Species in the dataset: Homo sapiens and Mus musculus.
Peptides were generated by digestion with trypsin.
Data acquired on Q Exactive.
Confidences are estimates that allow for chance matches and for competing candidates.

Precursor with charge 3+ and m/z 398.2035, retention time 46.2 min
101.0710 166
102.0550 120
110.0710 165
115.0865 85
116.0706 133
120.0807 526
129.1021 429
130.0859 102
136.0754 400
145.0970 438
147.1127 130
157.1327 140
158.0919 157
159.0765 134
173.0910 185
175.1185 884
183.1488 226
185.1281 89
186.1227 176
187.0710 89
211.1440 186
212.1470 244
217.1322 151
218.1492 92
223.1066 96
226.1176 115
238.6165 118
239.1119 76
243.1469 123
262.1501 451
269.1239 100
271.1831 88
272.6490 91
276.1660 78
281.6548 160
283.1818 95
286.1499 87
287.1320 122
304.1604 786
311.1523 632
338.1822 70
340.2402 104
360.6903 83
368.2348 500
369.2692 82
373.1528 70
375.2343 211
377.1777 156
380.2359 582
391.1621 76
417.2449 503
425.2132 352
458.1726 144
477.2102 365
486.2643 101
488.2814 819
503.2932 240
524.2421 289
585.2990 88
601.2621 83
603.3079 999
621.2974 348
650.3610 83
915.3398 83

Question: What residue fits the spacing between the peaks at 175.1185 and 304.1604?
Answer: Peak-to-peak difference 129.0419; matches glutamate (E), residue mass 129.0426.

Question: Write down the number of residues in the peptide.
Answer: Its length is 10 residues.

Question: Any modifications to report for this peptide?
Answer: Yes, it bears oxidation on M3.

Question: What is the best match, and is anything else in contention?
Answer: NKM(+15.99)SLDAIER - 99%

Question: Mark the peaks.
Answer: y5 (603.31), y1 (175.12), y4 (488.28), y2 (304.16), y3 (417.24), b4 (477.21), y1-NH3 (158.09), b2 (243.15), y2-NH3 (287.13), imm(E) (102.06), b2-NH3 (226.12), y5-H2O (585.30), y2-H2O (286.15), b4(2+) (239.11), b3-NH3 (373.15)

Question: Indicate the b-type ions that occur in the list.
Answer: b2 and b4.